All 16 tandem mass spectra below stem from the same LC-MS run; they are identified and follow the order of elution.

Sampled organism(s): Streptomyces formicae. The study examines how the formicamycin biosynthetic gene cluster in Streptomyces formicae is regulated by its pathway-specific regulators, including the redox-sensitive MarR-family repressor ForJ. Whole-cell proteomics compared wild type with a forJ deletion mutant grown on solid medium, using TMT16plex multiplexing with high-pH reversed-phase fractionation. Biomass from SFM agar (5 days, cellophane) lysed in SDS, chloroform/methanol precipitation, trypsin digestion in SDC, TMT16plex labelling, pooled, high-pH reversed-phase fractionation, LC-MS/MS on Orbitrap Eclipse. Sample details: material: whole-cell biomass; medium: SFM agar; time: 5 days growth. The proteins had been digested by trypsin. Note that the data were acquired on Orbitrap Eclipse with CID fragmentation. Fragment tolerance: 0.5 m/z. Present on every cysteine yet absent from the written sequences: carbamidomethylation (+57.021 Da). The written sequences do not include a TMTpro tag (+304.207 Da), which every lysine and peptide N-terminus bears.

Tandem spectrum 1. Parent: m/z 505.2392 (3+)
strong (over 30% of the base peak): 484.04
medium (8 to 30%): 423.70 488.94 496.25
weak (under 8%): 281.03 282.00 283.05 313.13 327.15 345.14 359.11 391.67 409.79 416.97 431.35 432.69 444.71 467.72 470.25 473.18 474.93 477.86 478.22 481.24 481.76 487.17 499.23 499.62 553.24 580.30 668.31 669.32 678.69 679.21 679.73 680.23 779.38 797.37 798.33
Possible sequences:
- QM[+15.9949]HEDYQSR: 90%
Precursor error: +0.4 ppm
Assignments:
423.70  b4++
668.31  y5+
797.37  y6+
481.24  b5++
553.24  y4+
580.30  b2+
669.32  y5+ M+1
779.38  y6-H2O+
798.33  y6+ M+1

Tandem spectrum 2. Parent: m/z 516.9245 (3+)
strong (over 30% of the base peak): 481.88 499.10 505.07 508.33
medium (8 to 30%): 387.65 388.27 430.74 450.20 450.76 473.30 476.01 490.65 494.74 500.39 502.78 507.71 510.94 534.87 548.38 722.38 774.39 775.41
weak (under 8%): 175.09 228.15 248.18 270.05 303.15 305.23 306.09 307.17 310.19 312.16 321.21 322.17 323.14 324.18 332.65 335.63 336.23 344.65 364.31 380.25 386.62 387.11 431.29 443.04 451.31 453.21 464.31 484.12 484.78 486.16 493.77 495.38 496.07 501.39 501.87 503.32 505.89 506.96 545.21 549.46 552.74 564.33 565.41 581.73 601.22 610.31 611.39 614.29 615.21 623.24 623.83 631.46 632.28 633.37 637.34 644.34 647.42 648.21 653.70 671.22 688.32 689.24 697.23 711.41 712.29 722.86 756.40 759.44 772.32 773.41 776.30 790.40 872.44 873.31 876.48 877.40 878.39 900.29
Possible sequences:
- AGPTGATGSGTGSHS: 90%
Precursor error: +1.0 ppm
Assignments:
430.74  b7++
502.78  b9++
450.20  b8-H2O++
722.38  b14++
545.21  y6+
689.24  y8+
632.28  y7+
387.11  y4+
759.44  b6+
688.32  b5+
631.46  b4+
790.40  y9+
633.37  y7+ M+1

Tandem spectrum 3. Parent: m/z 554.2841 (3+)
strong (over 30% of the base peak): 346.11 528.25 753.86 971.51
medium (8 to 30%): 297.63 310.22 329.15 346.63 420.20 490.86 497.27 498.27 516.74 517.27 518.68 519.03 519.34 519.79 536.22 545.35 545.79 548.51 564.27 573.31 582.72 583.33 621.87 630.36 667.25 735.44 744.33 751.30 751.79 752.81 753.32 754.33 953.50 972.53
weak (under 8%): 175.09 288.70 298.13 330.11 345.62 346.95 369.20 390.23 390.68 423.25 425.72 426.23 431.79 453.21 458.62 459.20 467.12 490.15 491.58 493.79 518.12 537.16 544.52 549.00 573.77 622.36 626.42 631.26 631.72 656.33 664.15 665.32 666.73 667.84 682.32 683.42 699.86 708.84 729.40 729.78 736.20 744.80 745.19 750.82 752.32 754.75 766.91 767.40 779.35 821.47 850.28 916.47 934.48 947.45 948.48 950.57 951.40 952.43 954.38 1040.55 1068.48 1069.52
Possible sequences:
- SVCGAAEGAGPAPGR: 90%
Precursor error: -1.1 ppm
Assignments:
545.35  b9-H2O++
518.68  b8++
497.27  y5+
548.51  precursor-H2O+++
329.15  y3+
582.72  b10++
744.33  b14++
667.25  b12++
953.50  y11+
536.22  y6-H2O+
175.09  y1+
779.35  b5+
682.32  y8+
954.38  y11+ M+1

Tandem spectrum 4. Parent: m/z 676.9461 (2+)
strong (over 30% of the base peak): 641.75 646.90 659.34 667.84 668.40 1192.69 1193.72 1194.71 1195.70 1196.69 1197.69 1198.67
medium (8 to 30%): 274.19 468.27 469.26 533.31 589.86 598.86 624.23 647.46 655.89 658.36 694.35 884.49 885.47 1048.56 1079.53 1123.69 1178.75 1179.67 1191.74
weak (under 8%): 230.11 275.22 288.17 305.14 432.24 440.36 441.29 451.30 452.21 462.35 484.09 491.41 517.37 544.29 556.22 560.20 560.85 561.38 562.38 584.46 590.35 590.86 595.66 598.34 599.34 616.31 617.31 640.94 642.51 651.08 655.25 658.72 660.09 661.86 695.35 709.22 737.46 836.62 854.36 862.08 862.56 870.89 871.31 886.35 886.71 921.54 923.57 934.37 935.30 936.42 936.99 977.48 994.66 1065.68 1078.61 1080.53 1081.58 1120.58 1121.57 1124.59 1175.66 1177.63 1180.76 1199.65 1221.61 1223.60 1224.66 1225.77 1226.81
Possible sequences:
- KVSAALR: 90%
Precursor error: -1.5 ppm
Assignments:
668.40  precursor-H2O++
1178.75  b6+
589.86  b6++
1179.67  b6+ M+1
533.31  b5++
1048.56  b5-NH3+
836.62  b2+
616.31  y6+
737.46  b1+
599.34  y6-NH3+
517.37  y5+
288.17  y2+
1065.68  b5+
994.66  b4+
598.34  y6-H2O+
923.57  b3+

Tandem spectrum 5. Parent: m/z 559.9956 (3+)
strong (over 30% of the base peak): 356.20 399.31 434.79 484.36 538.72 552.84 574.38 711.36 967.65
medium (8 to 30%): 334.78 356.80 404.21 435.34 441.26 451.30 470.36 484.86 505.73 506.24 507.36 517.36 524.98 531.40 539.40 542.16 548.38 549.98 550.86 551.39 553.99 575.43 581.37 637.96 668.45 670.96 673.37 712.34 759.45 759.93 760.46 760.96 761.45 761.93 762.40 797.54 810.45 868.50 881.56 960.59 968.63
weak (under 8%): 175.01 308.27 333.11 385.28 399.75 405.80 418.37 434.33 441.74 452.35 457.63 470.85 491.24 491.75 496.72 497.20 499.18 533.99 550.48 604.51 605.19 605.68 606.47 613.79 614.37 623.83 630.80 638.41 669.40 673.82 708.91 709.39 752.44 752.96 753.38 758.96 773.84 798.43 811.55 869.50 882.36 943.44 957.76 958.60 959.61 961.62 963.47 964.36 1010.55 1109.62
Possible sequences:
- LLHEAVHGIAASR: 99%
Precursor error: +0.2 ppm
Assignments:
434.79  b5++
574.38  y6+ or y11++
711.36  y7+
356.20  y7++
484.36  b6++
399.31  b4++
552.84  b7++
967.65  b6+
581.37  b8++
441.26  y9++
810.45  y8+
517.36  y5+
712.34  y7+ M+1
668.45  b3+
334.78  b3++
505.73  y10++
881.56  y9+
404.21  y4+
531.40  b2+
797.54  b4+
868.50  b5+
673.37  b10++
637.96  b9++
968.63  b6+ M+1
1010.55  y10+
752.44  b12++
811.55  y8+ M+1
405.80  y8++
798.43  b4+ M+1
418.37  b1+
669.40  b3+ M+1
333.11  y3+
869.50  b5+ M+1
708.91  b11++

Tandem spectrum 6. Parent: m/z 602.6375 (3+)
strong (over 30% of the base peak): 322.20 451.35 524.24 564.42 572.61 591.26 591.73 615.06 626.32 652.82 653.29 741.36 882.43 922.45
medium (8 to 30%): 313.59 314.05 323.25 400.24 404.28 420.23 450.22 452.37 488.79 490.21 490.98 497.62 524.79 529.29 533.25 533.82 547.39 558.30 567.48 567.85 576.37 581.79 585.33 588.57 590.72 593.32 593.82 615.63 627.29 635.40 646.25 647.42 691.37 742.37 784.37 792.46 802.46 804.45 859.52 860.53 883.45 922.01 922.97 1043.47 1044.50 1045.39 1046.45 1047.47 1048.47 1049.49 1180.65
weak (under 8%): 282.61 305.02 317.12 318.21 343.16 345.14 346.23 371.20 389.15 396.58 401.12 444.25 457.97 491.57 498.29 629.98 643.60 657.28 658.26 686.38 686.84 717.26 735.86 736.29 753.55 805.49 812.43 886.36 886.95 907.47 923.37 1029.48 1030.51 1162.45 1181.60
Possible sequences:
- VTWTDSADPEGPAR: 90%
Precursor error: -0.5 ppm
Assignments:
524.24  b7-H2O++
626.32  y6+
741.36  y7+
591.26  b8++
400.24  y4+
691.37  b3+
533.25  b7++
558.30  y11++
529.29  y5+
792.46  b4+
742.37  y7+ M+1
627.29  y6+ M+1
1180.65  b8+
404.28  b1+
450.22  y9++
907.47  b5+
812.43  y8+
401.12  y4+ M+1
371.20  y7++
1181.60  b8+ M+1
343.16  y3+

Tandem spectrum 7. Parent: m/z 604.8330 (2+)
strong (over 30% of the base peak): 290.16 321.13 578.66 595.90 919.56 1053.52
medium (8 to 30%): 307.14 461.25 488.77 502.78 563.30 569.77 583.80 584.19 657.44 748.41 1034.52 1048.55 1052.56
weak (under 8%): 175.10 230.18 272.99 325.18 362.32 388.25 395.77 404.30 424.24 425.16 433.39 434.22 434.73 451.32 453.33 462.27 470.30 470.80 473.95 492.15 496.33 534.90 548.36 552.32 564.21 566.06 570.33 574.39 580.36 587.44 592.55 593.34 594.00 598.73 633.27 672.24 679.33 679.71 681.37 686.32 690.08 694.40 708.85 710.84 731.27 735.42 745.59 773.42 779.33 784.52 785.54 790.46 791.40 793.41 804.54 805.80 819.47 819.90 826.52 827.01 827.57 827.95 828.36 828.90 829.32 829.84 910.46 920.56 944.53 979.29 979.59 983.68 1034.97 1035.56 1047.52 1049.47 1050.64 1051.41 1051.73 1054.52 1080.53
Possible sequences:
- GVPVFDDR: 99%
Precursor error: -0.6 ppm
Assignments:
919.56  b6+
290.16  y2+
595.90  precursor-H2O++
1034.52  b7+
461.25  b2+
748.41  y6+
657.44  b4+
552.32  y4+
175.10  y1+
920.56  b6+ M+1
804.54  b5+
362.32  b1+
433.39  a2+
462.27  b2+ M+1
633.27  y5-H2O+

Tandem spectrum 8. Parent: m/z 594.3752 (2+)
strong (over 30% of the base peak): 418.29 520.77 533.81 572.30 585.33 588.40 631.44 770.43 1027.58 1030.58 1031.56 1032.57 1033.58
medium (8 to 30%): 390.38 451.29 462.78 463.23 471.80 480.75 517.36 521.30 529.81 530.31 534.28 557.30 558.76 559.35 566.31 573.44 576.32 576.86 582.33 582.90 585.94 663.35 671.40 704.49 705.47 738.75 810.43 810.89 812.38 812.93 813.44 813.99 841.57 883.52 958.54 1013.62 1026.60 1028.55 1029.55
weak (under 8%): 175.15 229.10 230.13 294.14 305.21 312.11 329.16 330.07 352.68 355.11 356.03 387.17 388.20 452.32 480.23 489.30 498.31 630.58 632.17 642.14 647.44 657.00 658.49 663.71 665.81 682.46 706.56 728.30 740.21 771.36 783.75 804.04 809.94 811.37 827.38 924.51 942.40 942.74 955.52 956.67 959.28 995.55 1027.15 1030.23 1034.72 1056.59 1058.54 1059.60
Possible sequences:
- IVNPLTAR: 90%
Precursor error: -0.0 ppm
Assignments:
585.33  precursor-H2O++
770.43  y7+
631.44  b3+
418.29  b1+
841.57  b5+
517.36  b2+
557.30  y5+
390.38  a1+
671.40  y6+
1013.62  b7+
995.55  b7-H2O+
924.51  b6-H2O+
175.15  y1+
771.36  y7+ M+1
329.16  y3-H2O+
229.10  y2-NH3+
489.30  a2+

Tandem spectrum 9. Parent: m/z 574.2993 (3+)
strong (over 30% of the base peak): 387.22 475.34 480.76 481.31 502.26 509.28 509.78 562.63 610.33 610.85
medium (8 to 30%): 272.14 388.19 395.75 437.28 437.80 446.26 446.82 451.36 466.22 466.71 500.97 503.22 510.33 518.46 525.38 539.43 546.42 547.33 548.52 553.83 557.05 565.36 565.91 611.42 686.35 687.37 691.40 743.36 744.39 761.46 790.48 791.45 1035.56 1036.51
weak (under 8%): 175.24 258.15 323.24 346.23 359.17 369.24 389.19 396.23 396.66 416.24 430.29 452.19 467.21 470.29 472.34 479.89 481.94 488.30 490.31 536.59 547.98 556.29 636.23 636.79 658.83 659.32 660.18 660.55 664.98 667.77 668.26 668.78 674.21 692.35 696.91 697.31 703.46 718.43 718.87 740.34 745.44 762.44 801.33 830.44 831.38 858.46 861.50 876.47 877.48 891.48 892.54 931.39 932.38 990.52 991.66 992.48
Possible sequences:
- EWAVTSGLADPDR: 99%
Precursor error: +0.5 ppm
Assignments:
509.28  b7-H2O++
387.22  y3+
502.26  y4+
610.33  b9++
480.76  b6-H2O++
503.22  y4+ M+1
518.46  b7++
790.48  b4+
743.36  y7+
388.19  y3+ M+1
565.91  b8-H2O++
686.35  y6+
791.45  b4+ M+1
466.22  y9++
744.39  y7+ M+1
691.40  b3+
272.14  y2-H2O+
1035.56  b7+
1036.51  b7+ M+1
931.39  y9+
830.44  y8+
556.29  y5-NH3+
891.48  b5+
692.35  b3+ M+1
175.24  y1+
892.54  b5+ M+1
369.24  y3-H2O+

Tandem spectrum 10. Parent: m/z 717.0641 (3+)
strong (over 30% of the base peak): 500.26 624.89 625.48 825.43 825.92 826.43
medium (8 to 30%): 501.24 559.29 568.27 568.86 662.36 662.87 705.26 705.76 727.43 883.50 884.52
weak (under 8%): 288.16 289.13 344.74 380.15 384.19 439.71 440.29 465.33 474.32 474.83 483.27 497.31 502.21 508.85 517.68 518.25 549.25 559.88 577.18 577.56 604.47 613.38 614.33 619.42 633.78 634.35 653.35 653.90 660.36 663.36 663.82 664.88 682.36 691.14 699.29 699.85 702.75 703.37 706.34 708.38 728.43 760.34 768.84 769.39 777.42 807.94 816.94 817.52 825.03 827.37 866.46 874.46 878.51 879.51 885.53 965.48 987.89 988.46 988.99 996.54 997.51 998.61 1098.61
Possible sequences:
- ATAASATSSTIGVNIPDLR: 99%
Precursor error: -0.3 ppm
Assignments:
825.92  b15++
500.26  y4+
826.43  y7+
624.89  b11-H2O++
883.50  y8+
501.24  y4+ M+1
662.36  b12++
727.43  y6+
568.27  b10-H2O++
827.37  y7+ M+1
288.16  y2+
613.38  y5+
996.54  y9+
633.78  b11++
653.35  b12-H2O++
619.42  b4+
614.33  y5+ M+1
878.51  b7+

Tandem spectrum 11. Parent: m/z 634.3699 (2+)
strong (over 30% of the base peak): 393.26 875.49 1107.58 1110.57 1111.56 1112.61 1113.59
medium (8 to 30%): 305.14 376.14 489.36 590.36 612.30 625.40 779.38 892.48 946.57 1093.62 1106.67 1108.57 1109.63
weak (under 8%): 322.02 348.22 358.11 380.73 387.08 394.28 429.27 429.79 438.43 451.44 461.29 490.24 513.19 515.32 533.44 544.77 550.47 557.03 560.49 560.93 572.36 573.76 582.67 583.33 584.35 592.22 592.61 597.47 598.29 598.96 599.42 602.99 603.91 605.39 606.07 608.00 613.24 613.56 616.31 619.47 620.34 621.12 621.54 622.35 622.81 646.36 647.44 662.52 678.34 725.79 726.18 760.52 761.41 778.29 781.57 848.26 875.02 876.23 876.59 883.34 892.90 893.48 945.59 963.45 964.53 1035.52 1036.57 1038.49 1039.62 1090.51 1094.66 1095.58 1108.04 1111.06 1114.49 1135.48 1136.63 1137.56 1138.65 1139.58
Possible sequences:
- ALTGLDAFR: 99%
Precursor error: -0.3 ppm
Assignments:
875.49  b6+
393.26  y3+
625.40  precursor-H2O++
1093.62  b8+
946.57  b7+
376.14  b1+ or y3-NH3+
590.36  b3+
892.48  y8+
779.38  y7+
305.14  y2-NH3+
489.36  b2+
647.44  b4+
760.52  b5+
572.36  b3-H2O+
678.34  y6+
1094.66  b8+ M+1
348.22  a1+
461.29  a2+
394.28  y3+ M+1

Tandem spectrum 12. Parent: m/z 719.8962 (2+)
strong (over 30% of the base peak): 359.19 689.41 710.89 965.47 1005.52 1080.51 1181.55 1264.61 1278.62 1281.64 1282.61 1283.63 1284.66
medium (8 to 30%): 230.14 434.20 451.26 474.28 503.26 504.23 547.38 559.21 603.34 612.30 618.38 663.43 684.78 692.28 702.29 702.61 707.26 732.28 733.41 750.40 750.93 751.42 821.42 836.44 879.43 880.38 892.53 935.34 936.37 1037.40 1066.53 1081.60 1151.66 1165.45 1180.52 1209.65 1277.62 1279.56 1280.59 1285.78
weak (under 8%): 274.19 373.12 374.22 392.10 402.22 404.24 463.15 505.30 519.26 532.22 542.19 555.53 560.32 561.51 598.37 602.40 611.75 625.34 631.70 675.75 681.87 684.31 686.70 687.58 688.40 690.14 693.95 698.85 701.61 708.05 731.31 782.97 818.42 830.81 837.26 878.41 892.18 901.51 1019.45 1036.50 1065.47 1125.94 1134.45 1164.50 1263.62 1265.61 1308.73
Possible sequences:
- ELAAFEDALR: 99%
Precursor error: -0.7 ppm
Assignments:
1080.51  b7+
359.19  y3+
689.41  b4+
965.47  b6+
1005.52  y9+
1264.61  b9+
710.89  precursor-H2O++
434.20  b1+
618.38  b3+
474.28  y4+
503.26  y9++
892.53  y8+
836.44  b5+
547.38  b2+
603.34  y5+
750.40  y6+
1081.60  b7+ M+1
1151.66  b8+
821.42  y7+
837.26  b5+ M+1
519.26  a2+
818.42  b5-H2O+
1265.61  b9+ M+1

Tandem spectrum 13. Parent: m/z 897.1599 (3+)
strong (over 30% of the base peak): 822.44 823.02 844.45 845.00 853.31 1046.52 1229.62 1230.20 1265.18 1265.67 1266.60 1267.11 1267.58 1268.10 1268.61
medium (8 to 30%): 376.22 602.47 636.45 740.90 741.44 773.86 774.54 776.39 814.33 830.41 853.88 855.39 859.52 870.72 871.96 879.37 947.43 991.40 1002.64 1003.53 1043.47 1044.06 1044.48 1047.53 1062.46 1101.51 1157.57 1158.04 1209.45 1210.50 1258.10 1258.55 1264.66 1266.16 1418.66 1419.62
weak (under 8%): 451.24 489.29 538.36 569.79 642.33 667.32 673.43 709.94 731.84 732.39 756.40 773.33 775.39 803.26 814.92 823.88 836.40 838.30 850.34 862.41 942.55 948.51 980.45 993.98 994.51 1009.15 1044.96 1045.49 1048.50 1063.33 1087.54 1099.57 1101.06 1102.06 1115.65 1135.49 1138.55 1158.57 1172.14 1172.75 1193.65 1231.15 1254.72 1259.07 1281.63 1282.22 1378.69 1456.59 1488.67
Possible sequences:
- ALLATVELRPCDVPFVSGLDGR: 99%
Precursor error: -0.6 ppm
Assignments:
822.44  b12++
1046.52  y10+
1229.62  b20++
844.45  y15++
1047.53  y10+ M+1
1002.64  b7+
1418.66  y13+
1158.04  y21++
947.43  y9+
1101.51  y20++
636.45  b9++
774.54  b5+
871.96  b13++
1044.06  b16++
1419.62  y13+ M+1
1258.55  b21++
602.47  b3+
1003.53  b7+ M+1
376.22  b1+
673.43  b4+
850.34  y8+
489.29  b2+
1254.72  b9-NH3+
948.51  y9+ M+1
1009.15  y18++
775.39  b5+ M+1
709.94  y13++
1172.14  b19++

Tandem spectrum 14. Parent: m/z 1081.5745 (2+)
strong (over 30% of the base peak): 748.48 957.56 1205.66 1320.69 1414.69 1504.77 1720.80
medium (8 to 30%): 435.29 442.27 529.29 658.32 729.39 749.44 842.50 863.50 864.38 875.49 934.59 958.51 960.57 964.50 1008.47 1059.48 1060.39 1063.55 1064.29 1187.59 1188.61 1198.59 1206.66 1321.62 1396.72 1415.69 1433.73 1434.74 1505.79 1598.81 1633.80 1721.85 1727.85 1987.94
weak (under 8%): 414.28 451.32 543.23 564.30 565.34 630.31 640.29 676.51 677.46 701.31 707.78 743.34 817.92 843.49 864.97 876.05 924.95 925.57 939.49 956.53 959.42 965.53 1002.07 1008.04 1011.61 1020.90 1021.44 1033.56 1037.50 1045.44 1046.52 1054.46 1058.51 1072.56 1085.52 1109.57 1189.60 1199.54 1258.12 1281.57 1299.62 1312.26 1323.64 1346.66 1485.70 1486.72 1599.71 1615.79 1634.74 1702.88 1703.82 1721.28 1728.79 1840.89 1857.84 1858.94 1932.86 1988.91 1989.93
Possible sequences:
- HSEALDQLTDALEIFR: 99%
Precursor error: +0.2 ppm
Assignments:
748.48  y6+
1205.66  y10+
957.56  b6+
1414.69  b10+
1720.80  y15+
1320.69  y11+
1504.77  y13+
1206.66  y10+ M+1
1188.61  y10-NH3+
1415.69  b10+ M+1
842.50  b5+
658.32  b3+
729.39  b4+
1433.73  y12+
964.50  y8+
442.27  b1+
749.44  y6+ M+1
1198.59  b8+
1727.85  b13+
958.51  b6+ M+1
863.50  y7+
1633.80  y14+
1505.79  y13+ M+1
1187.59  y10-H2O+
1598.81  b12+
1396.72  b10-H2O+
864.38  y7+ M+1
1321.62  y11+ M+1
529.29  b2+
1987.94  b15+
1434.74  y12+ M+1
435.29  y3+
1059.48  y9-H2O+
1189.60  y10-NH3+ M+1
1634.74  y14+ M+1
939.49  b6-H2O+
564.30  y4+
1840.89  b14+
1485.70  b11+
414.28  a1+
677.46  y5+
1988.91  b15+ M+1
1299.62  b9+
1085.52  b7+
1615.79  y14-H2O+
640.29  b3-H2O+
1728.79  b13+ M+1
1702.88  y15-H2O+
965.53  y8+ M+1
843.49  b5+ M+1
1281.57  b9-H2O+
1072.56  precursor-H2O++
1199.54  b8+ M+1
630.31  a3+
1599.71  b12+ M+1
565.34  y4+ M+1
701.31  a4+

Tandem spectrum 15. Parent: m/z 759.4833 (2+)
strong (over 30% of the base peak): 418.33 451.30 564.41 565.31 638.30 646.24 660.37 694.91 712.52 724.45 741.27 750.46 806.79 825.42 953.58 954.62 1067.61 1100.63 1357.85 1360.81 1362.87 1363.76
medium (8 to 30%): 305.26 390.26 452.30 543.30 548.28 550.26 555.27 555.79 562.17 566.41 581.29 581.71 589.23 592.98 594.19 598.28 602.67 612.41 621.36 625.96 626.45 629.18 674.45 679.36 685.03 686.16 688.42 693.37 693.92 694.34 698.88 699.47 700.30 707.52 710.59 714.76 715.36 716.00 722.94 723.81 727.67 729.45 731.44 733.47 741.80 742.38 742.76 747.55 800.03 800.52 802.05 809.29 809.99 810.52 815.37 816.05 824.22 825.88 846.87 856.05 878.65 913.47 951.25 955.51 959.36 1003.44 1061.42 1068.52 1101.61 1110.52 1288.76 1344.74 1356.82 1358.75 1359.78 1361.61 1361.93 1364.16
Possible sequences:
- IFFLELK: 99%
Precursor error: +0.4 ppm
Assignments:
451.30  y1+
1100.63  y6+
954.62  b5+
418.33  b1+
953.58  y5+
564.41  y2+
1067.61  b6+
750.46  precursor-H2O++
825.42  b4+
712.52  b3+
694.34  b3-H2O+
1101.61  y6+ M+1
693.37  y3+
1068.52  b6+ M+1
955.51  b5+ M+1
390.26  a1+
452.30  y1+ M+1

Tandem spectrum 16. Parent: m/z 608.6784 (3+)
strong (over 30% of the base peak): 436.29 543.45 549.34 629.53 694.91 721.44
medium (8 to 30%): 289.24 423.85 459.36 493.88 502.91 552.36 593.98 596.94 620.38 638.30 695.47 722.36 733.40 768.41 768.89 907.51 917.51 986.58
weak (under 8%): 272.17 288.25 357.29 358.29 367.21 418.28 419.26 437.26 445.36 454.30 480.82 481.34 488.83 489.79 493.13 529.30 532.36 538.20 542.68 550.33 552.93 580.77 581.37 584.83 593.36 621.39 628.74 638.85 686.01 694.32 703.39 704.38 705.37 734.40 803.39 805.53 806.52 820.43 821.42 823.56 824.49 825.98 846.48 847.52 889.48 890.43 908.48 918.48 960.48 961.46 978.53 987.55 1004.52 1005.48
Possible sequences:
- LADELASVTALFNR: 99%
Precursor error: +1.1 ppm
Assignments:
543.45  b8-H2O++
629.53  b10-H2O++
721.44  y6+
694.91  b11++
436.29  y3+
549.34  y4+
493.88  b7-H2O++
459.36  b6++
620.38  y5+
593.98  b9-H2O++
423.85  b5++
502.91  b7++
722.36  y6+ M+1
768.89  b12++
733.40  b4+
552.36  b8++
638.30  b10++
986.58  b7-H2O+
917.51  b6+
289.24  y2+
907.51  y8+
846.48  b5+
550.33  y4+ M+1
437.26  y3+ M+1
621.39  y5+ M+1
820.43  y7+
1004.52  b7+
987.55  b7-H2O+ M+1
908.48  y8+ M+1
734.40  b4+ M+1
480.82  y9-H2O++
978.53  y9+
703.39  y6-H2O+
918.48  b6+ M+1
419.26  y3-NH3+
821.42  y7+ M+1
847.52  b5+ M+1
1005.48  b7+ M+1